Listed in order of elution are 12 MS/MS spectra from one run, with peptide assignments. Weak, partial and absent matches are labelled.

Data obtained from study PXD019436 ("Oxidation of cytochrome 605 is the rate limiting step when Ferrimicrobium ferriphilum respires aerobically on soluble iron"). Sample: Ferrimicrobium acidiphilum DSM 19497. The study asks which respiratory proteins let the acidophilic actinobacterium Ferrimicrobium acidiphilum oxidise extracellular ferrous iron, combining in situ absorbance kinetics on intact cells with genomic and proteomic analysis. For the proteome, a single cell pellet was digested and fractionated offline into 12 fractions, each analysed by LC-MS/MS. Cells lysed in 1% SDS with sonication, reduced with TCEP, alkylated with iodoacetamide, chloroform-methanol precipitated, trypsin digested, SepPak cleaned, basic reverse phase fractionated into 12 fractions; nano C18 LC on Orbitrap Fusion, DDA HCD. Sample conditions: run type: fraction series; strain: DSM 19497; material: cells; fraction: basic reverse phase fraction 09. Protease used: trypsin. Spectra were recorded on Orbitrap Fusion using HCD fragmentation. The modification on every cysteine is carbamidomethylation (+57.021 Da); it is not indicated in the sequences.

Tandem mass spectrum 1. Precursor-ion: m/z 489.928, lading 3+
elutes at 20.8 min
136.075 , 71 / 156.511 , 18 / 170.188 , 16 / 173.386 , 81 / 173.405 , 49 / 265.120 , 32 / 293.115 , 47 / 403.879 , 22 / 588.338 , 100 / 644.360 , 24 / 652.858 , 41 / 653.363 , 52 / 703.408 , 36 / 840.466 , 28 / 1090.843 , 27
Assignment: YEVVHHSQLLSR
Match probability: 0.90
Chemical formula: C65H102N20O19 | Intensity explained: 63% | Bond coverage: 4 of 11 | Precursor neutral mass: 1466.762 Da | Order taken from the database: V3-H5, S7-R12
Ion assignments: 136.075 (immonium Y), 265.120 (a2), 293.115 (b2), 588.338 (y10^2), 652.858 (y11^2), 653.363 (y11^2 13C), 703.408 (y6), 840.466 (y7)

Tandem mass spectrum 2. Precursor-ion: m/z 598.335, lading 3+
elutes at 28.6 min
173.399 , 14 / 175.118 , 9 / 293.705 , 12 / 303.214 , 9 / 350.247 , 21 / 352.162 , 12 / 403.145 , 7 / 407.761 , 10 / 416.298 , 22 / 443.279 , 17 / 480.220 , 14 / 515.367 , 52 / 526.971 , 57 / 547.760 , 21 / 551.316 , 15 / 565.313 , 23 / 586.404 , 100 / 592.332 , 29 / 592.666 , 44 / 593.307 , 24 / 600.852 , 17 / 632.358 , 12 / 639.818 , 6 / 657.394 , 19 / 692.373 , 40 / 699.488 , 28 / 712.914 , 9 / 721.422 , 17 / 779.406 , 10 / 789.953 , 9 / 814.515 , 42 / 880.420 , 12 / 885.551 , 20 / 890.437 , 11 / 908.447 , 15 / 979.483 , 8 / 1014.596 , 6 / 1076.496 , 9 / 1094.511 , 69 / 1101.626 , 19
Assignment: VDHQLVSEADIAVLKR
Match probability: 0.99
Chemical formula: C78H133N23O25 | Intensity explained: 96% | Bond coverage: 14 of 15 | Precursor neutral mass: 1791.983 Da | Order taken from the database: V1-D2
Ion assignments: 175.118 (y1), 293.705 (y5^2), 303.214 (y2), 350.247 (y6^2), 352.162 (b3), 403.145 (int SEAD), 407.761 (y7^2), 416.298 (y3), 443.279 (y8^2), 480.220 (b4), 515.367 (y4), 526.971 (y14^3), 547.760 (b10^2), 551.316 (y10^2), 565.313 (a5), 586.404 (y5), 592.332 (p-18^3), 592.666 (p-17^3), 593.307 (b5), 600.852 (y11^2), 639.818 (b12^2), 657.394 (y12^2), 692.373 (b6), 699.488 (y6), 712.914 (y13-17^2), 721.422 (y13^2), 779.406 (b7), 789.953 (y14^2), 814.515 (y7), 885.551 (y8), 890.437 (b8-18), 908.447 (b8), 979.483 (b9), 1014.596 (y9), 1076.496 (b10-18), 1094.511 (b10), 1101.626 (y10)

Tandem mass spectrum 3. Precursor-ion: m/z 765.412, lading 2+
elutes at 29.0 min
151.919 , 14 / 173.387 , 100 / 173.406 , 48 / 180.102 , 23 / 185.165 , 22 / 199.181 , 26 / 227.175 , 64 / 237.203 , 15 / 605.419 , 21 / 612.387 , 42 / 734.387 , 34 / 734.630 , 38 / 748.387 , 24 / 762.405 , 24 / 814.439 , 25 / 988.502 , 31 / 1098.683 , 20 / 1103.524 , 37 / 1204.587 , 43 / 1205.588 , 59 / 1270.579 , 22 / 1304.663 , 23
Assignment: ILVTDSSSDPVAAVR
Match probability: 0.90
Chemical formula: C65H112N18O24 | Intensity explained: 43% | Bond coverage: 6 of 14 | Precursor neutral mass: 1528.809 Da | Order taken from the database: S8-D9, P10-R15
Ion assignments: 199.181 (a2), 227.175 (b2), 612.387 (y6), 814.439 (y8), 988.502 (y10), 1103.524 (y11), 1204.587 (y12), 1205.588 (y12 13C)

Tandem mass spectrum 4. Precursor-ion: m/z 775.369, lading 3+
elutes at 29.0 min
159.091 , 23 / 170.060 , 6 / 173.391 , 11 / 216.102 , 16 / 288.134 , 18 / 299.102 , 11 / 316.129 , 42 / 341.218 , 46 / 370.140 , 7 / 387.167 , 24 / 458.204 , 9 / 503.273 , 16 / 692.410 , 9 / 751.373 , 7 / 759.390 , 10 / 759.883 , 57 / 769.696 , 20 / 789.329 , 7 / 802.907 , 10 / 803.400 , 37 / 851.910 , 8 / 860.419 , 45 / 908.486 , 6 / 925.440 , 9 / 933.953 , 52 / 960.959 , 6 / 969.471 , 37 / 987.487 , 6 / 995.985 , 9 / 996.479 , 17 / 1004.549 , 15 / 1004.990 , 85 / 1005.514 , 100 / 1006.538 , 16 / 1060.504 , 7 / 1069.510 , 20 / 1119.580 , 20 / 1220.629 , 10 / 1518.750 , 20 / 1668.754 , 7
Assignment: WEAAFNSPNSTNPSQ[Deamidated]LTHPPK
Match probability: 0.75
Other contenders: WEAAFNSPNSTN[Deamidated]PSQLTHPPK (0.20)
Precursor neutral mass: 2323.085 Da
Ion assignments for the first candidate: 159.091 (immonium W), 288.134 (a2), 316.129 (b2), 341.218 (y3), 387.167 (b3), 458.204 (b4), 503.273 (y9^2), 692.410 (y6), 751.373 (y14-17^2), 759.883 (y14^2), 769.696 (p-17^3), 803.400 (y15^2), 851.910 (y16-17^2), 860.419 (y16^2), 908.486 (y8), 925.440 (y17-17^2), 933.953 (y17^2), 960.959 (y18-17^2), 969.471 (y18^2), 995.985 (y19-18^2), 996.479 (y19-17^2), 1004.990 (y19^2), 1060.504 (y20-18^2), 1069.510 (y20^2), 1119.580 (y10), 1220.629 (y11), 1518.750 (y14)

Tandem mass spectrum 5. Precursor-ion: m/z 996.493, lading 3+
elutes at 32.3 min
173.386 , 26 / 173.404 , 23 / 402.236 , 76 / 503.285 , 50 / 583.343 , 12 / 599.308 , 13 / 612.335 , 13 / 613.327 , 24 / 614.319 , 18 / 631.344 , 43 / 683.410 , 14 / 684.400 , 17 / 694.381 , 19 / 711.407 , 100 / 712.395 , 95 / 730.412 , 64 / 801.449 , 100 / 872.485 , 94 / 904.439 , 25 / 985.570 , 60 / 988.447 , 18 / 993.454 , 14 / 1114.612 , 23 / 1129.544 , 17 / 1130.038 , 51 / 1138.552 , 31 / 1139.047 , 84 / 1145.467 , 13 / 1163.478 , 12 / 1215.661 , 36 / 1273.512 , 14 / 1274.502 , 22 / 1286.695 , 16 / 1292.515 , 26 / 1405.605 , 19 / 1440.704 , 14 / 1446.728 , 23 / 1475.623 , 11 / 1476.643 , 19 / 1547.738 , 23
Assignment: LLEQAGVPSSNAN[Deamidated]SATCATELAAVQTPTGK
Match probability: 0.40
Other contenders: LLEQAGVPSSN[Deamidated]ANSATCATELAAVQTPTGK (0.40)
Precursor neutral mass: 2986.457 Da
Ion assignments for the first candidate: 402.236 (y4), 503.285 (y5), 612.335 (b6), 613.327 (y6-18), 614.319 (y6-17), 631.344 (y6), 683.410 (a7), 694.381 (b7-17), 711.407 (b7), 712.395 (y7-18), 730.412 (y7), 801.449 (y8), 872.485 (y9), 985.570 (y10), 1114.612 (y11), 1130.038 (y23-18^2), 1139.047 (y23^2), 1215.661 (y12), 1286.695 (y13), 1440.704 (b15), 1446.728 (y14)

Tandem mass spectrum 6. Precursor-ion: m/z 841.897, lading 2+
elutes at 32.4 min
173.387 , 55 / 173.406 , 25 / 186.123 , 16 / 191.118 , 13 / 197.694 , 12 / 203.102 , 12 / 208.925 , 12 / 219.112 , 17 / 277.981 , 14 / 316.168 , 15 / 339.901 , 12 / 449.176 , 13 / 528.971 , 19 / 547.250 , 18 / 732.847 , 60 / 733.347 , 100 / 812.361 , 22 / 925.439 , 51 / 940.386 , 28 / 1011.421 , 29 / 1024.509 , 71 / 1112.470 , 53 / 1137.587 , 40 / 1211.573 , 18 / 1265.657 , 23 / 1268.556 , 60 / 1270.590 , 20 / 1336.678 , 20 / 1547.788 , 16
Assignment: AFPVGVTAGDRYPDMS
Match probability: 0.90
Chemical formula: C74H111N19O24S | Intensity explained: 45% | Bond coverage: 7 of 15 | Precursor neutral mass: 1681.779 Da | Order taken from the database: A1-F2, G5-V6, G9-Y12, P13-S16
Ion assignments: 191.118 (a2), 219.112 (b2), 316.168 (b3), 449.176 (y4), 732.847 (y14^2), 733.347 (y14^2 13C), 940.386 (y8), 1011.421 (y9), 1112.470 (y10), 1268.556 (y12)

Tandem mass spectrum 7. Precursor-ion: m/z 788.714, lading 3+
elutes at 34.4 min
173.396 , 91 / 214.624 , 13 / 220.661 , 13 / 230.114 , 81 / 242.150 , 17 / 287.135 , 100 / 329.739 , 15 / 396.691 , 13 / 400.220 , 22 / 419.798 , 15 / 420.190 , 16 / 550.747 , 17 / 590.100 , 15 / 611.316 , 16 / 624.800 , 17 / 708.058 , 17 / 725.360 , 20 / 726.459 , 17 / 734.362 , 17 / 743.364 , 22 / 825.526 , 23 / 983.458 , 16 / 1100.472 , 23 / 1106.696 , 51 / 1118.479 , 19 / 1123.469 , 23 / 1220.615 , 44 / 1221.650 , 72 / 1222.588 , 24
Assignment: ASQATGGAVGCGTISQYQQVLGPN
Match probability: 0.60
Precursor neutral mass: 2363.120 Da
Ion assignments: 230.114 (y2), 287.135 (b3), 400.220 (y4), 420.190 (int QYQ), 725.360 (b9-18), 743.364 (b9), 1100.472 (b13-18)

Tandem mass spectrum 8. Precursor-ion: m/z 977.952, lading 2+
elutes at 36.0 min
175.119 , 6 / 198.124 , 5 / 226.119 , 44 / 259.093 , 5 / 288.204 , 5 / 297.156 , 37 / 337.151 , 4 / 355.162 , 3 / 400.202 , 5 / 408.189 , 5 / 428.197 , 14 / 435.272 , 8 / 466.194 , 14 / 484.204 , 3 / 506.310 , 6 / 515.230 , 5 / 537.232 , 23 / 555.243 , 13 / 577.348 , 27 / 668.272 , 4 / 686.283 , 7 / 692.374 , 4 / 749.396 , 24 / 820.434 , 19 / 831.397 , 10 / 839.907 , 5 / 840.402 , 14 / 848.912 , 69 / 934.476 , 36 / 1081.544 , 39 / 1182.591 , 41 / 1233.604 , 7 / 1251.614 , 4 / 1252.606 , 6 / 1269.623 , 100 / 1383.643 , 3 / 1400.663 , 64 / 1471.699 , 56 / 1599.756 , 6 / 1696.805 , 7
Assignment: EEPQAMSTFNAGDAAFLR
Match probability: 0.99
Chemical formula: C84H127N23O29S | Intensity explained: 97% | Bond coverage: 16 of 17 | Precursor neutral mass: 1953.889 Da | Order taken from the database: none
Ion assignments: 175.119 (y1), 198.124 (int PQ-28), 226.119 (int PQ), 259.093 (b2), 288.204 (y2), 297.156 (int PQA), 337.151 (int EPQ-18), 355.162 (int EPQ), 428.197 (int PQAM), 435.272 (y3), 466.194 (b4-18), 484.204 (b4), 506.310 (y4), 515.230 (int PQAMS), 537.232 (b5-18), 555.243 (b5), 577.348 (y5), 668.272 (b6-18), 686.283 (b6), 692.374 (y6), 749.396 (y7), 820.434 (y8), 839.907 (y16-18^2), 840.402 (y16-17^2), 848.912 (y16^2), 934.476 (y9), 1081.544 (y10), 1182.591 (y11), 1251.614 (y12-18), 1252.606 (y12-17), 1269.623 (y12), 1383.643 (y13-17), 1400.663 (y13), 1471.699 (y14), 1599.756 (y15), 1696.805 (y16)

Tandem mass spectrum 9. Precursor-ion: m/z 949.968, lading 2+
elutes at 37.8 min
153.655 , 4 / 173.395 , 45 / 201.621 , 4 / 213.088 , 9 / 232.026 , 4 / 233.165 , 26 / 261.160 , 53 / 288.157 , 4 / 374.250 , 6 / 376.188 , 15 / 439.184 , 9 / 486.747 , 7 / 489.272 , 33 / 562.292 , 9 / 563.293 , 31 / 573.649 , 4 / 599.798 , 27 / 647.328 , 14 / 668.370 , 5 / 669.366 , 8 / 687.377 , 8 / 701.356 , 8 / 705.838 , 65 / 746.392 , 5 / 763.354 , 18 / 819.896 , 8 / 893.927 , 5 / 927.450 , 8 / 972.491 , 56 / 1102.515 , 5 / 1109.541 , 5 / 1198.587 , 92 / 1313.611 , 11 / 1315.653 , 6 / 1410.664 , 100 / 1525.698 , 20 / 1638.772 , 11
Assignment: IFLDPDPEPEVSWQAR
Match probability: 0.99
Chemical formula: C87H127N21O27 | Intensity explained: 78% | Bond coverage: 8 of 15 | Precursor neutral mass: 1897.921 Da | Order taken from the database: I1-F2, P7-E8, P9-E10, S12-R16
Ion assignments: 213.088 (int DP), 233.165 (a2), 261.160 (b2), 374.250 (b3), 376.188 (int FLD), 439.184 (int PDPE), 486.747 (y8^2), 489.272 (b4), 599.798 (y10^2), 647.328 (y5), 701.356 (b6), 705.838 (y12^2), 746.392 (y6), 763.354 (y13^2), 819.896 (y14^2), 927.450 (b8), 972.491 (y8), 1198.587 (y10), 1313.611 (y11), 1410.664 (y12), 1638.772 (y14)

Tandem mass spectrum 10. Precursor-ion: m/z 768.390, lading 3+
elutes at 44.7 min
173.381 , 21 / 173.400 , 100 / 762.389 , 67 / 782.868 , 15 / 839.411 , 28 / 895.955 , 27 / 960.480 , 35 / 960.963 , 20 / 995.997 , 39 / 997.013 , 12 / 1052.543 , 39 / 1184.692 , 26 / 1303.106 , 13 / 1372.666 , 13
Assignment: QALAEIISQ[Deamidated]VEALDM[Oxidation]DEVRR
Match probability: 0.75
Precursor neutral mass: 2302.148 Da
Ion assignments: 762.389 (p-18^3), 782.868 (y13^2), 839.411 (y14^2), 895.955 (y15^2), 960.480 (y16^2), 995.997 (y17^2), 1052.543 (y18^2)

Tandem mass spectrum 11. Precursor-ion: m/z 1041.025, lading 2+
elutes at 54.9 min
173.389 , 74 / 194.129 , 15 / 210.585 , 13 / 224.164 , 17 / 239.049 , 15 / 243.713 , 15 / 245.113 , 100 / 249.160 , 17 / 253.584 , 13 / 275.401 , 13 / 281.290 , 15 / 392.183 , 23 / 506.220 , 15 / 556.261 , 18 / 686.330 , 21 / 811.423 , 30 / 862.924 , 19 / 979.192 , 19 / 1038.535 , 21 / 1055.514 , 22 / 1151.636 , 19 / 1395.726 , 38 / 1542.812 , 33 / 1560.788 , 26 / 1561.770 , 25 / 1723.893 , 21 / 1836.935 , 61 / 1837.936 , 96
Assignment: YLDFFGGILTTMVGHAIPE
Match probability: 0.90
Chemical formula: C98H145N21O27S | Intensity explained: 51% | Bond coverage: 5 of 18 | Precursor neutral mass: 2080.035 Da | Order taken from the database: Y1-D3, G6-L9, T10-I17, P18-E19
Ion assignments: 245.113 (y2), 249.160 (a2), 392.183 (b3), 686.330 (b5), 1055.514 (y10), 1395.726 (y14), 1542.812 (y15), 1836.935 (b17), 1837.936 (b17 13C)

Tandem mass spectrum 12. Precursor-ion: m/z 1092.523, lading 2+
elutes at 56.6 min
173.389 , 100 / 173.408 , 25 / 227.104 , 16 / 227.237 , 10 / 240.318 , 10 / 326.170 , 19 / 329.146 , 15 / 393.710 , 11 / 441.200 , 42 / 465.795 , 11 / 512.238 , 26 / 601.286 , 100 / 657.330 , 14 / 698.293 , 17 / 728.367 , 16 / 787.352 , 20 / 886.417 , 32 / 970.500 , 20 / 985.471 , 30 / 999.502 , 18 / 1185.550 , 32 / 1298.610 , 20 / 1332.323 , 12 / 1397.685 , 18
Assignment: NDVPLSDMIAELVGEPEVDAA
Match probability: 0.90
Chemical formula: C93H150N22O36S | Intensity explained: 60% | Bond coverage: 6 of 20 | Precursor neutral mass: 2183.031 Da | Order taken from the database: N1-V3, P4-I9, A10-E11, G14-E15, P16-A21
Ion assignments: 227.104 (int EP), 326.170 (int PEV), 329.146 (b3), 441.200 (int PEVD), 512.238 (int PEVDA), 601.286 (y6), 657.330 (int PLSDMI), 787.352 (y8), 886.417 (y9), 985.471 (b9), 999.502 (y10), 1185.550 (b11), 1397.685 (b13)